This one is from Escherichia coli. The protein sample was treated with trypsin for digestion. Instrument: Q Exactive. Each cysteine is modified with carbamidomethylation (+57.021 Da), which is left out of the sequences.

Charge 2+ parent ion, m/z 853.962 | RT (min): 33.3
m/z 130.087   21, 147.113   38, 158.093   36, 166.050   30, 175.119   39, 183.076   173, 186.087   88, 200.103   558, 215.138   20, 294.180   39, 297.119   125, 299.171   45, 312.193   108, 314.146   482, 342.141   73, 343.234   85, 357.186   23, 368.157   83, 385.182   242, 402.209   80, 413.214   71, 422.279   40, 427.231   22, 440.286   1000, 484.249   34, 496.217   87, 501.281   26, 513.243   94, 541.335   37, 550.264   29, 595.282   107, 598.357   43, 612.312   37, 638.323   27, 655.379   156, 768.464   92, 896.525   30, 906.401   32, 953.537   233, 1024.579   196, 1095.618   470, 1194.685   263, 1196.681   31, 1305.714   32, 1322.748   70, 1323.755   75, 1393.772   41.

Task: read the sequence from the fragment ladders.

A precursor at m/z 853.962 with charge 2+ means a neutral mass of 1705.909 Da.

y series | from C-terminus | start H2O + H+ (19.018):
y1 147.113: +128.095 = K
y3 343.234: +196.121 = a mass that would fit P + V
y4 440.286: +97.052 = P
y5 541.335: +101.049 = T
y6 598.357: +57.022 = G
y7 655.379: +57.022 = G
y8 768.464: +113.085 = L/I
y9 896.525: +128.061 = Q
y10 953.537: +57.012 = G
y11 1024.579: +71.042 = A
y12 1095.618: +71.039 = A
y13 1194.685: +99.067 = V
y14 1322.748: +128.063 = Q
y15 1393.772: +71.024 = A
Gap from the last y ion to MH+: 313.14 = a stretch that the mass alone does not identify

Starting from a proton (1.007), the b series reads from the N-terminus:
b2 200.103: +199.096 = a mass that would fit A + Q
b3 314.146: +114.043 = N
b4 385.182: +71.036 = A
b5 513.243: +128.061 = Q
b6 612.312: +99.069 = V

These singly charged ions give only part of the sequence: [gap 199.096]NAQVAAGQLGGTP[gap 196.121]K. L = Leu or Ile.

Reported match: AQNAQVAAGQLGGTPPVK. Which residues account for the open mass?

199.096 Da is AQ, whose residues add up to 199.096.
196.121 Da is PV, whose residues add up to 196.121.
Its calculated mass is 1705.911 Da, and the precursor gives 1705.909.

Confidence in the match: 99%
Ions assigned:
- 440.286: y4
- 200.103: b2
- 314.146: b3
- 1095.618: y12
- 1194.685: y13
- 385.182: b4
- 953.537: y10
- 1024.579: y11
- 183.076: b2-17
- 655.379: y7
- 297.119: b3-17
- 595.282: b6-17
- 513.243: b5
- 768.464: y8
- 186.087: int NA
- 496.217: b5-17
- 343.234: y3
- 368.157: b4-17
- 1323.755: y14 iso1
- 413.214: int NAQV
- 1322.748: y14
- 299.171: int AQV
- 598.357: y6
- 1393.772: y15
- 422.279: y4-18
- 294.180: int PPV
- 147.113: y1
- 612.312: b6
- 541.335: y5
- 158.093: int NA-28
- 1305.714: y14-17
- 896.525: y9
- 357.186: a4
- 130.087: y1-17